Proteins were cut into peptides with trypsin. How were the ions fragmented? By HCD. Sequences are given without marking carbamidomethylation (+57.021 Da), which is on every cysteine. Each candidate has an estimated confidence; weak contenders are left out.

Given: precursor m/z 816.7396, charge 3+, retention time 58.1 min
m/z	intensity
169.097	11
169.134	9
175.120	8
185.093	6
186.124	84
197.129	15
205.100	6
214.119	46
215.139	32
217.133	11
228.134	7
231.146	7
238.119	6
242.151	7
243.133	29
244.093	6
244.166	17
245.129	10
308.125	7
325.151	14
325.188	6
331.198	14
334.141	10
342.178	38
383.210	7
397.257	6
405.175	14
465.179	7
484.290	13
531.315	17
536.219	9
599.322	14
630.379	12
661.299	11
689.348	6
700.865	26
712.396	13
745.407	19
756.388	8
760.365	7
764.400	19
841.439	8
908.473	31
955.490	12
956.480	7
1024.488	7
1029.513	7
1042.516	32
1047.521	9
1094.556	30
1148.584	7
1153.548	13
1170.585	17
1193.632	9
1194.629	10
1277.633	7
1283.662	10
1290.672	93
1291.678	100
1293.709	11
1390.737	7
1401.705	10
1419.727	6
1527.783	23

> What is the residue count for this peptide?
Peptide length = 22 residues.

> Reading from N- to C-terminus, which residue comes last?
Lysine, i.e. K.

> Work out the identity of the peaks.
397.257: y3 +HLK
484.290: y4 +S
599.322: y5 +D
712.396: y6 +I
841.439: y7 +E
955.490: y8 +N
1042.516: y9 +S
1170.585: y10 +Q
1283.662: y11 +L
1527.783: y13 +PF
764.400: y13^2+
243.133: b2 +LE
1024.488: y9-H2O
1153.548: y10-NH3
1094.556: y20-H2O^2+
215.139: a2
334.141: int. EFG

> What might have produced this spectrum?
LEFGNGTTTPFLQSNEIDSHLK - 0.99
Probable second peptide in the scan: NVQPVWYDVSLSPK/2 at m/z 816.43, with b2 214.119, y2 244.166, y3 331.198, b3 342.178, y5 531.315, y7 745.407, y8 908.473, y11 1290.672